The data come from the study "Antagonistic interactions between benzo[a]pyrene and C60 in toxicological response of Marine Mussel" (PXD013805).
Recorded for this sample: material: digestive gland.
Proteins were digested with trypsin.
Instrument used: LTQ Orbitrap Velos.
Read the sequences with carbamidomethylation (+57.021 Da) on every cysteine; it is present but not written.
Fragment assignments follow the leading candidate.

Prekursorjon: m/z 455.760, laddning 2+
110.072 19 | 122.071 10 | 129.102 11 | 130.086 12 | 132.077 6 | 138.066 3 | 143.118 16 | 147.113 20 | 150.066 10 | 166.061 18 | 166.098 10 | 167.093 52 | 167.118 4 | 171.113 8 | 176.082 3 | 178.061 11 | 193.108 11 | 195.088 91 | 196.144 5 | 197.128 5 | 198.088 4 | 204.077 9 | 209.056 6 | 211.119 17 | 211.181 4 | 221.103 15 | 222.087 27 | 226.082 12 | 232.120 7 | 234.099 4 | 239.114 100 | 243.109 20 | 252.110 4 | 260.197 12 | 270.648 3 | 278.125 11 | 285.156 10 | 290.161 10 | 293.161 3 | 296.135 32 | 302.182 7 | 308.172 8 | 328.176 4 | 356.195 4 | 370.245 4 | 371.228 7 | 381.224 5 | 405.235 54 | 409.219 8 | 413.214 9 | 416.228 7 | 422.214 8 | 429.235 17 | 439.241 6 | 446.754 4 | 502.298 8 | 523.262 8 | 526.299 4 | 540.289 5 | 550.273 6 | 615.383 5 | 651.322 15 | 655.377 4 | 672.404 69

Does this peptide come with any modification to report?
Negative.

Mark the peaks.
| m/z | ion |
|---|---|
| 147.11 | y1 +K |
| 260.20 | y2 +L |
| 502.30 | y4 +NQ |
| 615.38 | y5 +I |
| 672.40 | y6 +G |
| 405.24 | y7^2 +H |
| 239.11 | b2 +TH |
| 296.14 | b3 +G |
| 409.22 | b4 +I |
| 523.26 | b5 +N |
| 651.32 | b6 +Q |
| 129.10 | y1-H2O |
| 130.09 | y1-NH3 |
| 370.25 | y3-H2O |
| 371.23 | y3-NH3 |
| 655.38 | y6-NH3 |
| 221.10 | b2-H2O |
| 278.13 | b3-H2O |
| 211.12 | a2 |
| 381.22 | a4 |
| 446.75 | precursor-H2O^2 |
| 143.12 | int(GI-CO) |
| 167.09 | int(HG-CO) |
| 171.11 | int(GI) |
| 195.09 | int(HG) |
| 243.11 | int(NQ) |
| 285.16 | int(GIN) |
| 308.17 | int(HGI) |
| 356.20 | int(INQ) |
| 413.21 | int(GINQ) |
| 422.21 | int(HGIN) |
| 110.07 | H immonium |

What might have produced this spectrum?
THGINQLK
Conf.: very high
Next best: none close

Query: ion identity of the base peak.
m/z 239.114 is identified as b2, representing the first 2 residues (TH), charge 1+.

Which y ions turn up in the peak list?
y1, y2, y4, y5, y6 and y7.

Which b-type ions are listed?
b2, b3, b4, b5 and b6.

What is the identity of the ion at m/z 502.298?
What appears at m/z 502.298 is y4, namely the last 4 residues (NQLK), charge 1+.